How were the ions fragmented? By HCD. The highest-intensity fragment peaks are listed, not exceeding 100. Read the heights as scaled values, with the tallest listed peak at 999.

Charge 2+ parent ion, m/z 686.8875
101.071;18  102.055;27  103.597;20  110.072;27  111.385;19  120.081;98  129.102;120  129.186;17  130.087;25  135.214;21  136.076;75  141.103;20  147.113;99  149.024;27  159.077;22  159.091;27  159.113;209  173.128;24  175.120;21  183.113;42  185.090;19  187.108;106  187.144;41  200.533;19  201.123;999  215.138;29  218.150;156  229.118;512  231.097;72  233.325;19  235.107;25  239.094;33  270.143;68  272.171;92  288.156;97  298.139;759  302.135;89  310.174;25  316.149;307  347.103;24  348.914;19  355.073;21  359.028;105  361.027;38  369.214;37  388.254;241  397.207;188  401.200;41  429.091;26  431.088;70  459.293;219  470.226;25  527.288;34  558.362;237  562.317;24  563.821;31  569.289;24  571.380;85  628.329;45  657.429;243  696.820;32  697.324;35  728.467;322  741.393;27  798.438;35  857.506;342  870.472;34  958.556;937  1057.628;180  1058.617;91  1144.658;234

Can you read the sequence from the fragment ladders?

Neutral mass 1371.760 Da (precursor m/z 686.8875, 2+).

For the y series, read from the C-terminus and start from water plus a proton (19.018):
y1 147.113: +128.095 = K
y2 218.150: +71.037 = A
y4 388.254: +170.104 = tentatively A + V, or G + L/I, order unknown
y5 459.293: +71.039 = A
y6 558.362: +99.069 = V
y7 657.429: +99.067 = V
y8 728.467: +71.038 = A
y9 857.506: +129.039 = E
y10 958.556: +101.050 = T
y11 1057.628: +99.072 = V
y12 1144.658: +87.030 = S
Delta (MH+ - last y): 228.11 = tentatively D + L/I, or E + V, or M + P, order unknown

Here is the b series, read from the N-terminus and starting from a proton (1.007):
b2 229.118: +228.111 = tentatively D + L/I, or E + V, or M + P, order unknown
b3 316.149: +87.031 = S

Reading, N- to C-terminus: <gap 228.111>SVTEAVVA<gap 170.104>AK (unresolved stretches are given as masses).

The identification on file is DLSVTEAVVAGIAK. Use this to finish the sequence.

- DL: calculated 228.111, observed 228.111
- GI: calculated 170.106, observed 170.104
Calculated mass 1371.761 Da; observed 1371.760 Da.

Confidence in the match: high
Labelled peaks: 102.055 is imm E, 129.102 is y1-H2O, 130.087 is y1-NH3, 147.113 is y1, 159.113 is int. SV-CO, 187.108 is int. SV, 201.123 is a2, 218.150 is y2, 229.118 is b2, 231.097 is int. TE, 288.156 is a3, 298.139 is b3-H2O, 302.135 is int. TEA, 316.149 is b3, 388.254 is y4, 397.207 is b4-H2O, 401.200 is int. VTEA, 459.293 is y5, 558.362 is y6, 657.429 is y7, 728.467 is y8, 857.506 is y9, 958.556 is y10, 1057.628 is y11, 1144.658 is y12